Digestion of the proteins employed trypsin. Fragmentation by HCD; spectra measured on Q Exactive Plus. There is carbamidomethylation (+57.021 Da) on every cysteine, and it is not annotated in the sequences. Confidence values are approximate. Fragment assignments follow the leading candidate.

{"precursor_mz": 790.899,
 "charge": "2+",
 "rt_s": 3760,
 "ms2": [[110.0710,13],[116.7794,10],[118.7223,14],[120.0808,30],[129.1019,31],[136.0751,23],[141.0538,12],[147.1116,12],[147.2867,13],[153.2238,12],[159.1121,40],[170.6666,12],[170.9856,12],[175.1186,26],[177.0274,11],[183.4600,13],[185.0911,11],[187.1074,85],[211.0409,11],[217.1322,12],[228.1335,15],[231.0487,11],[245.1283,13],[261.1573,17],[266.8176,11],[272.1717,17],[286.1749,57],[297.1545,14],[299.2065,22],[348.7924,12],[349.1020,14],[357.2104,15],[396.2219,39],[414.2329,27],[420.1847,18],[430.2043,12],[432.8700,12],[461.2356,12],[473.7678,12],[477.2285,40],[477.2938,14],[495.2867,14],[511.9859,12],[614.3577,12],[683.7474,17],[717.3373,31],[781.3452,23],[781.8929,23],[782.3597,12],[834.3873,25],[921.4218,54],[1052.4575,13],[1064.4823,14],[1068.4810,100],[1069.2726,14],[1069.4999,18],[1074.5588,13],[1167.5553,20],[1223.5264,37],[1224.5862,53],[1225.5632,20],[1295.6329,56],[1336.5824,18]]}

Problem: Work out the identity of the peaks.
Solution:
y(10): 1068.48
b(2): 187.11
b(3): 286.17
y(13): 1295.63
y(9): 921.42
y(12): 1224.59
a(2): 159.11
y(4): 477.23
b(5)-H2O: 396.22
y(1)-H2O: 129.10
imm. F: 120.08
b(5): 414.23
y(8): 834.39
precursor-H2O^2: 781.89
y(11): 1167.56
y(2): 261.16
internal VAG: 228.13
b(4): 357.21
b(6)-H2O: 495.29
y(1): 147.11

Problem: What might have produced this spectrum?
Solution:
1) SVVAGVFSNSGVSENK, confident, 99%

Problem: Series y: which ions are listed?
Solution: y1, y2, y4, y8, y9, y10, y11, y12 and y13.

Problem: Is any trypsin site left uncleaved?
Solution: It has none.

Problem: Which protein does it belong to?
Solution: NAD(P)-binding domain-containing protein (AXG93_960s1210, A0A176VIE5), residues 397 to 412.

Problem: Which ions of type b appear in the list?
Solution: b2, b3, b4 and b5.